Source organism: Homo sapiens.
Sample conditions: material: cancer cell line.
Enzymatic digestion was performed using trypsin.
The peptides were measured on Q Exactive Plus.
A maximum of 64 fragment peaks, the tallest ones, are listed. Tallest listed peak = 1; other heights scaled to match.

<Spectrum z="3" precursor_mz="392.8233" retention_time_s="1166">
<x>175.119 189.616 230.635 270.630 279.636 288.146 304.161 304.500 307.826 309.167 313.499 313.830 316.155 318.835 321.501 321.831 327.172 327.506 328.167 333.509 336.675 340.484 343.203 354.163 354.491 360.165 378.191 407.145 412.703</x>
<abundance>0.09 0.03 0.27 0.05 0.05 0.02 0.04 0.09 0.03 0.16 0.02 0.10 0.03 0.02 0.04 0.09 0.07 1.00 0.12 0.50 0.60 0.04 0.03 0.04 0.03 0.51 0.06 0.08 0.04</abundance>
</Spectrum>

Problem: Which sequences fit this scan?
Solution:
* S(ph)RT(ph)PDRER (secure, 99%)

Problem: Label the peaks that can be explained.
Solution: y1 (175.119); y2 (304.161); y3++ (230.635); y4++ (288.146); y5++ (336.675); y4-NH3++ (279.636); y6-H3PO4++ (378.191); b3-H3PO4 (407.145); precursor-H3PO4+++ (360.165)